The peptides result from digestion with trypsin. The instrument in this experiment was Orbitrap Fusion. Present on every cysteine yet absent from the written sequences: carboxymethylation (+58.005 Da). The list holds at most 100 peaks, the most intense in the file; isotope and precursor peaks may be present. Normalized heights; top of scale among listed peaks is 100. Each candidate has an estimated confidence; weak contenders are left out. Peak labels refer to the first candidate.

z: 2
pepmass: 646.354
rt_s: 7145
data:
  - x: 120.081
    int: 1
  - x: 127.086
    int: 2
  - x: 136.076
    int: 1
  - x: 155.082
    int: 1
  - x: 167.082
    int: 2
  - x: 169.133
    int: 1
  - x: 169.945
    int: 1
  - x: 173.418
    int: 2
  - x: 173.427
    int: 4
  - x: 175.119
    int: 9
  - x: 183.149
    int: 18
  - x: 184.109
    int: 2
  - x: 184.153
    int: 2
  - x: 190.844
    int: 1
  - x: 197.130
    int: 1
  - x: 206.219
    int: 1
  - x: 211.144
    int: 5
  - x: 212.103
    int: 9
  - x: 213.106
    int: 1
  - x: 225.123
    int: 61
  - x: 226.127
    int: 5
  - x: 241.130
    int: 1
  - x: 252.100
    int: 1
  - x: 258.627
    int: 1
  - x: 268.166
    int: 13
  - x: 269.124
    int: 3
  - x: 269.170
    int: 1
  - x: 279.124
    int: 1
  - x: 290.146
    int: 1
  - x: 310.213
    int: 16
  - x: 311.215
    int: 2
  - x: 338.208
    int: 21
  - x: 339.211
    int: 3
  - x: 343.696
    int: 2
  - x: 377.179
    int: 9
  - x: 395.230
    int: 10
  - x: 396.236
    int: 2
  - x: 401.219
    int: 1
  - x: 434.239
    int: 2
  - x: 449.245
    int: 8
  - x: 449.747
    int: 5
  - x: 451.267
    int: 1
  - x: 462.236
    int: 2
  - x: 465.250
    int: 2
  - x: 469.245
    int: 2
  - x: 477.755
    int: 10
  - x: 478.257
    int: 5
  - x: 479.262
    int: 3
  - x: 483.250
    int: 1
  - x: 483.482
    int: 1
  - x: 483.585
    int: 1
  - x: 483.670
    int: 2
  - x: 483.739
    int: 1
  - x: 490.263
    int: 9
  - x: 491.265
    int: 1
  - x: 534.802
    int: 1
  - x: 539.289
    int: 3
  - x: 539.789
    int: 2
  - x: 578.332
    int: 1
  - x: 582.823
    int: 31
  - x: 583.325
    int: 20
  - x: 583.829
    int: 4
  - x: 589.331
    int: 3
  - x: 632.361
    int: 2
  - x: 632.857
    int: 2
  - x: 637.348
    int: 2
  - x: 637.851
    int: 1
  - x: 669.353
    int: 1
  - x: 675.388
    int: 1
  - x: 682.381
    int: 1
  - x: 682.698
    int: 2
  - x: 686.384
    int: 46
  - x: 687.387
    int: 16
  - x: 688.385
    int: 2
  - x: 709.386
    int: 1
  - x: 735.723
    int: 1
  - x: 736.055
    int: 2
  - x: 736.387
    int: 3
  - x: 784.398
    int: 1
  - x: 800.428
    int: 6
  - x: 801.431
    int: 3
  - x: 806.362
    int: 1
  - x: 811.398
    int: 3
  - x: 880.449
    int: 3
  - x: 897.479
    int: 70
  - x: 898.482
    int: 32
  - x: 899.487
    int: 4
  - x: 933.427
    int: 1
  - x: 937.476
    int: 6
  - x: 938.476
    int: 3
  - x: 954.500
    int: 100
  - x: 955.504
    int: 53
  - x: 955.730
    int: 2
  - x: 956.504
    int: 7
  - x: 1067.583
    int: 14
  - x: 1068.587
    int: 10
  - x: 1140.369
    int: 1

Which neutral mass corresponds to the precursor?
1290.693 Da, obtained as 2 × (m/z − 1.00728).

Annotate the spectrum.
127.086 is internal-GP-CO, 155.082 is internal-GP, 175.119 is y1, 183.149 is internal-PI-CO, 184.109 is internal-PN-CO, 184.153 is internal-PI-CO+i, 197.130 is a2, 211.144 is internal-PI, 212.103 is internal-PN, 213.106 is internal-PN+i, 225.123 is b2, 226.127 is b2+i, 268.166 is internal-PIG, 269.124 is internal-GPN, 269.170 is internal-PIG+i, 290.146 is y2, 310.213 is a3, 311.215 is a3+i, 338.208 is b3, 339.211 is b3+i, 343.696 is y6^2, 377.179 is y3, 395.230 is b4, 396.236 is b4+i, 449.245 is y8^2, 449.747 is y8^2+i, 469.245 is y9-NH3^2, 477.755 is y9^2, 478.257 is y9^2+i, 479.262 is internal-PIGPN, 490.263 is y4, 491.265 is y4+i, 582.823 is y11^2, 583.325 is y11^2+i, 583.829 is y11^2+2i, 589.331 is y5, 637.348 is prec-H2O^2, 637.851 is prec-H2O^2+i, 669.353 is y6-NH3, 686.384 is y6, 687.387 is y6+i, 688.385 is y6+2i, 800.428 is y7, 801.431 is y7+i, 880.449 is y8-NH3, 897.479 is y8, 898.482 is y8+i, 899.487 is y8+2i, 937.476 is y9-NH3, 938.476 is y9-NH3+i, 954.500 is y9, 955.504 is y9+i, 956.504 is y9+2i, 1067.583 is y10, 1068.587 is y10+i

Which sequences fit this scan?
1. [Formyl]-VPIGPNPVLSDR - 90%

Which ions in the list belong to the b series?
b2, b3 and b4.

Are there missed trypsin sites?
No, none.

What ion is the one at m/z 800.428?
m/z 800.428 is identified as y7, representing the last 7 residues (NPVLSDR), charge 1+.